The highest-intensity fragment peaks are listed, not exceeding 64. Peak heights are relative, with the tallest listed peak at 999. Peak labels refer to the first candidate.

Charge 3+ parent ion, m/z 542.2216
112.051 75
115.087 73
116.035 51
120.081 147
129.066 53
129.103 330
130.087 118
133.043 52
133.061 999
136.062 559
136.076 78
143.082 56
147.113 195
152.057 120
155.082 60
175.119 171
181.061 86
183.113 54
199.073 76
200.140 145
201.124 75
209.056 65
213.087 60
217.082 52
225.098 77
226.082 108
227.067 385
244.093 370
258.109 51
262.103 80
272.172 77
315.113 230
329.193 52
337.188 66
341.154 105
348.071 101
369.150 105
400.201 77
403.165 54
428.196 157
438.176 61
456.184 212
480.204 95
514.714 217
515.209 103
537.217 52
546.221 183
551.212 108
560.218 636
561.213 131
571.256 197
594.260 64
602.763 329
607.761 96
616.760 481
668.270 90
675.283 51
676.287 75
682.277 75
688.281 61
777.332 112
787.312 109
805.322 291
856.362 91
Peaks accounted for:
116.035,y1-NH3
133.043,C(cam) immonium
133.061,y1
155.082,int PG
213.087,int PD
225.098,int SH
244.093,y2-H2O
262.103,y2
315.113,int PGC(+57.02)
341.154,a4
369.150,b4
403.165,b8++
428.196,int PGC(+57.02)L
438.176,b5-H2O
456.184,b5
480.204,b10++
551.212,b11-H2O++
560.218,b11++
607.761,b12-H2O++
616.760,b12++
668.270,b7
682.277,b13++
688.281,y12-H2O++
777.332,a8
787.312,b8-H2O
805.322,b8
Top candidate: GSSHSPDHPGC(+57.02)LMEN
Estimated confidence: secure, 99%
Mods: carbamidomethylation on C11; Formula: C64H97N21O25S2; Calculated monoisotopic mass: 1623.6406 Da; Error: +1.5 ppm; Share of listed intensity explained: 49%; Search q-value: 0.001; Protein: Snurportin-1 (SNUPN, O95149); Organism: Homo sapiens; Stretches of unproven order: G1-H4, P6-D7, P9-G10

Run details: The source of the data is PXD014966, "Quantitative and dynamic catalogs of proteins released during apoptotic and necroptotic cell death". In terms of species, the sample is from Homo sapiens. The digest was prepared with trypsin. Fragmentation technique: HCD.